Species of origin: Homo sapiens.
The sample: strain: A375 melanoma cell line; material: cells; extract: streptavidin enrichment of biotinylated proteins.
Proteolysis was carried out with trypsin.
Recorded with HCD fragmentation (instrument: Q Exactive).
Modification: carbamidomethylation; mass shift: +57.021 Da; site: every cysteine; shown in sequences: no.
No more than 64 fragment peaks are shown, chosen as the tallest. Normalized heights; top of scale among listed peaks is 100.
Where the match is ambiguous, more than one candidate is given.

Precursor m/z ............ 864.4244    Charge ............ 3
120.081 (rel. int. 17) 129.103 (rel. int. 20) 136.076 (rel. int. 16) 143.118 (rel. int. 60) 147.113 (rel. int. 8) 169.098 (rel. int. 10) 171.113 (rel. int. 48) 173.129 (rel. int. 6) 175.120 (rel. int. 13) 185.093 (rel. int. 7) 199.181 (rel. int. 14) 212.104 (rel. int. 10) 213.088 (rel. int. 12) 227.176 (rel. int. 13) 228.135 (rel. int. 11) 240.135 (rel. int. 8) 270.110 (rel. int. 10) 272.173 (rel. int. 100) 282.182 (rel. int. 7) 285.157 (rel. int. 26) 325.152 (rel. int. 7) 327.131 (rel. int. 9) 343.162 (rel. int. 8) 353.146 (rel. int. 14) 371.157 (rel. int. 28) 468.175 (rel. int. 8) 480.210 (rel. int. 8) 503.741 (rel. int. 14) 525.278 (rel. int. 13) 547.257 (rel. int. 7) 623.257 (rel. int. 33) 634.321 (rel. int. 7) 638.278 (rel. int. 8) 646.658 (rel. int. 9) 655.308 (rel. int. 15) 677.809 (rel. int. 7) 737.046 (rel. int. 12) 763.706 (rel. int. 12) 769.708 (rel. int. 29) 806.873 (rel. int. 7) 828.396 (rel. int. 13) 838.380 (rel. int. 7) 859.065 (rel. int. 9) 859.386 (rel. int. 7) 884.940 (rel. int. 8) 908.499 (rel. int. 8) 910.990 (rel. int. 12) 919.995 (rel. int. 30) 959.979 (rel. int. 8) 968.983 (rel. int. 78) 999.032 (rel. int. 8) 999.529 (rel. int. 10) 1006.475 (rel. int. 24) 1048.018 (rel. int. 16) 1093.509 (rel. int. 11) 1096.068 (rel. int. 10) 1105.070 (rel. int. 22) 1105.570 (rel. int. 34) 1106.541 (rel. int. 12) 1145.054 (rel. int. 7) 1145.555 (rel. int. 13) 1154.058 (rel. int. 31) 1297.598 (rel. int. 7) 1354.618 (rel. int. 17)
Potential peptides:
- GLNPDGTPALSTLGGFSPASKPSS(ph)PR: probable, 90%
- GLNPDGTPALSTLGGFSPASKPS(ph)SPR: outside chance, 10%
The site of the modification is ambiguous.
Precursor error: +3.3 ppm; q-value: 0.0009; Taxon: Homo sapiens; Neutral mass: 2590.251 Da
Peak identities under the best match: {"F immonium": 120.081, "a2": 143.118, "int PA": 169.098, "b2": 171.113, "y1": 175.120, "int SP": 185.093, "int NP": 212.104, "int PD": 213.088, "int LN": 228.135, "int PDG": 270.110, "y2": 272.173, "int PAL": 282.182, "b3": 285.157, "int NPD": 327.131, "int SPAS": 343.162, "int PDGT": 371.157, "b5-NH3": 480.210, "y9++": 503.741, "y5-H3PO4": 525.278, "y10++": 547.257, "y5": 623.257, "b7-NH3": 638.278, "b7": 655.308, "y13++": 677.809, "y23+++": 769.708, "y16++": 828.396, "y7": 838.380, "y17++": 884.940, "y9-H3PO4": 908.499, "y19-H3PO4++": 919.995, "y19-H2O++": 959.979, "y19++": 968.983, "y21-H3PO4++": 999.032, "y21-H3PO4++ 13C": 999.529, "y9": 1006.475, "y21++": 1048.018, "y10": 1093.509, "y23-H3PO4++": 1105.070, "y23-H3PO4++ 13C": 1105.570, "y23-H2O++": 1145.054, "y23-NH3++": 1145.555, "y23++": 1154.058, "y12": 1297.598, "y13": 1354.618}